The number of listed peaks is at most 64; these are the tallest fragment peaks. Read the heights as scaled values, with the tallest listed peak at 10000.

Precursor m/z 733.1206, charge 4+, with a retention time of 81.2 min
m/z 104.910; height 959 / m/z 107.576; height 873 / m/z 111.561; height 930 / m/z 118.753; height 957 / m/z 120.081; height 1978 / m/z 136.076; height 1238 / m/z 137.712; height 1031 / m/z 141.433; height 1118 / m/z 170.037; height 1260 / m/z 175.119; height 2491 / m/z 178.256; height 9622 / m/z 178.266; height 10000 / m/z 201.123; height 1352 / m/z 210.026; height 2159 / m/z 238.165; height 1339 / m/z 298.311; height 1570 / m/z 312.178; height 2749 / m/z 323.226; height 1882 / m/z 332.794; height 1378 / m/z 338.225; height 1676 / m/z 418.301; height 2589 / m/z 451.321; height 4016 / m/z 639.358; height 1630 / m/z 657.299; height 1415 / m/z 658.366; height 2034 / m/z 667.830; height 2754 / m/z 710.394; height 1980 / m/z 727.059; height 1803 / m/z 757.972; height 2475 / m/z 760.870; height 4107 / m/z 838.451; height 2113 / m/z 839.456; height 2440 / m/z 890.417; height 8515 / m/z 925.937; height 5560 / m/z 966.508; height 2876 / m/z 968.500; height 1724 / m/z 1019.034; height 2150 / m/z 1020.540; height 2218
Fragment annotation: 175.119 y1+ +R | 312.178 y2+ +H | 639.358 y5+ +VVE | 710.394 y6+ +A | 838.451 y7+ +Q | 966.508 y8+ +Q | 667.830 b9++ | 760.870 b10++ +W | 890.417 b12++ +MQ | 925.937 b13++ +A
Assignment: [+304.2071]-AESDVERNEWMQALQQAVVEHR
ID confidence: fairly high, 90%
Competing matches: none in contention
PTMs: a TMTpro tag on the N-terminus | Formula: C118[13C]7H198N36[15N]2O41S | Calculated mass: 2928.4473 Da | Mass error: +2.0 ppm | Matched intensity: 35% | Bonds covered: 10 of 21 | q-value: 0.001 | Source protein: Arf-GAP with Rho-GAP domain, ANK repeat and PH domain-containing protein 1 (Arap1, Q4LDD4) | Protein's organism: Mus musculus | Neutral mass: 2928.453 Da

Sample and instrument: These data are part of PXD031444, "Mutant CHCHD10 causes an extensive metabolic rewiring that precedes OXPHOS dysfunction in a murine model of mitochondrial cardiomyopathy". Biological source: Mus musculus. Recorded for this sample: material: heart. Proteolysis was carried out with trypsin. Instrument used: Orbitrap Fusion Lumos. Fragmentation used: HCD.